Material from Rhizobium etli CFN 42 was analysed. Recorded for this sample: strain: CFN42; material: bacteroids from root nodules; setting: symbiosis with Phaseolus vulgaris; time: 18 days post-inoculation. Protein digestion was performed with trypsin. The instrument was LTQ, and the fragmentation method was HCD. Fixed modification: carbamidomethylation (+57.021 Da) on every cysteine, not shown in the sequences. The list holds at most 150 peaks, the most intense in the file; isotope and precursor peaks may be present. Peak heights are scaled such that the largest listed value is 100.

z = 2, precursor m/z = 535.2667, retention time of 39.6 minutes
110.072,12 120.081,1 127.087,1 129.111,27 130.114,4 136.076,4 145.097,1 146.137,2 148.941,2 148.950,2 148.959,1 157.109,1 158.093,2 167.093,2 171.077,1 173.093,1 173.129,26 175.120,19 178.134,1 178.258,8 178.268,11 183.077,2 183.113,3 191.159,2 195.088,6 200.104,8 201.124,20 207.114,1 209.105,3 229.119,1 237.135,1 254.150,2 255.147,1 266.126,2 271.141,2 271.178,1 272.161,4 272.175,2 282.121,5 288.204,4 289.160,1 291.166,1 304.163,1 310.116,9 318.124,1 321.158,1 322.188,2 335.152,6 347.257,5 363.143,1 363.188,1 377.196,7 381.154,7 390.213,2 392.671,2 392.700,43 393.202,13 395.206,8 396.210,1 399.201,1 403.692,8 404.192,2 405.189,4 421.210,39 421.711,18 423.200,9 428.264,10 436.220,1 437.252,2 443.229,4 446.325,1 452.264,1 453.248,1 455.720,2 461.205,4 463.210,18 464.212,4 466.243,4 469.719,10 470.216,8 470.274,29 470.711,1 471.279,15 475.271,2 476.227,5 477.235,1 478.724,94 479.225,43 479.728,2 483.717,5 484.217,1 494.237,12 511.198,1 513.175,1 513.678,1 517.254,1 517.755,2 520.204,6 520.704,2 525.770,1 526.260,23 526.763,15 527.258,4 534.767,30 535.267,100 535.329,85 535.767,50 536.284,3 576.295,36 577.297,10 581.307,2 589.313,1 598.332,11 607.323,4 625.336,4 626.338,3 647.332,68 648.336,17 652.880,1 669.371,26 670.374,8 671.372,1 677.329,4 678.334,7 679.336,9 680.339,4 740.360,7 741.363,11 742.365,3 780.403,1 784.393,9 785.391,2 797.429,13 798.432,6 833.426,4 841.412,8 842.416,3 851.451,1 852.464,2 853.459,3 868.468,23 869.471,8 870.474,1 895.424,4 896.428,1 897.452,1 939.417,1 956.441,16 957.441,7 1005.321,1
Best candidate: LN[+0.9840]GHALQCR
ID confidence: 99%
Lower-ranked matches: n/a
Mods: deamidation on N2
Molecular formula: C43H72N16O14S
Error: +5.0 ppm
Intensity explained: 58%
Backbone bonds with an ion: 8 of 8
Protein match: Pyruvate carboxylase (pyc, Q2K340)
Protein positions: 345-353
Neutral mass: 1068.519 Da
Peak annotations: 175.12 is y_1+; 335.15 is y_2+; 463.21 is y_3+; 576.30 is y_4+; 647.33 is y_5+; 784.39 is y_6+; 392.70 is y_6++; 841.41 is y_7+; 421.21 is y_7++; 956.44 is y_8+; 478.72 is y_8++; 229.12 is b_2+; 423.20 is b_4+; 494.24 is b_5+; 607.32 is b_6+; 304.16 is b_6++; 157.11 is y_1-H2O+; 158.09 is y_1-NH3+; 318.12 is y_2-NH3+; 939.42 is y_8-NH3+; 405.19 is b_4-H2O+; 476.23 is b_5-H2O+; 589.31 is b_6-H2O+; 201.12 is a_2+; 395.21 is a_4+; 466.24 is a_5+; 526.26 is precursor-H2O++; 535.27 is precursor++; 167.09 is int. GH-CO; 195.09 is int. GH; 209.11 is int. HA; 266.13 is int. GHA; 310.12 is int. N[+0.9840]GH; 322.19 is int. HAL; 381.15 is int. N[+0.9840]GHA; 110.07 is Imm-H; 393.20 is y_6++ M+1; 396.21 is a_4+ M+1; 421.71 is y_7++ M+1; 464.21 is y_3+ M+1; 479.23 is y_8++ M+1; 479.73 is y_8++ M+2; 526.76 is precursor-H2O++ M+1; 535.77 is precursor++ M+1; 577.30 is y_4+ M+1; 648.34 is y_5+ M+1; 785.39 is y_6+ M+1; 842.42 is y_7+ M+1; 957.44 is y_8+ M+1